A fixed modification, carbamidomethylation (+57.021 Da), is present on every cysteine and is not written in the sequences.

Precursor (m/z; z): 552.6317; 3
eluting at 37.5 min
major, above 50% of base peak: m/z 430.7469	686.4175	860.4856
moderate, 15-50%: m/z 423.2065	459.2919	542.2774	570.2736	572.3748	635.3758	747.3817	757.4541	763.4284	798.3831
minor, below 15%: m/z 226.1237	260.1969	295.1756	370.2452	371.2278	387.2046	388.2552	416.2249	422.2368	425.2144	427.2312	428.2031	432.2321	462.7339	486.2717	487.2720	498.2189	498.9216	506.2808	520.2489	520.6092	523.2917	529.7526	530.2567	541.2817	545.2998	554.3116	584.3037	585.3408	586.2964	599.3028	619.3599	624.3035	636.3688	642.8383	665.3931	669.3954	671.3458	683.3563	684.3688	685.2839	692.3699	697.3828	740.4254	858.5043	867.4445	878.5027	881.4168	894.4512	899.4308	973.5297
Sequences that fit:
* M(ox)KFFIDTANLAQIK, 99%
Modifications: oxidation on M1 | Formula: C76H122N18O21S | Cleavages seen: 10 of 13 | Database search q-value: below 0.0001 | Order not fixed by the main ion series: M1-F3, I13-K14
Fragment matches:
260.1969  y2
370.2452  y3-H2O
371.2278  y3-NH3
388.2552  y3
423.2065  b3
427.2312  internal NLAQ
459.2919  y4
487.2720  y9²⁺
542.2774  a4
570.2736  b4
572.3748  y5
599.3028  b10²⁺
619.3599  b5-CH4SO
669.3954  y6-NH3
683.3563  b5
686.4175  y6
740.4254  y7-NH3
757.4541  y7
798.3831  b6
858.5043  y8
881.4168  b7-H2O
899.4308  b7
973.5297  y9

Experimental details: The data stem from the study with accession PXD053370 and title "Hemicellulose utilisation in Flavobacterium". The sample under study is from Flavobacterium sp. F52. The digestion used trypsin. Instrument of acquisition: Orbitrap Fusion.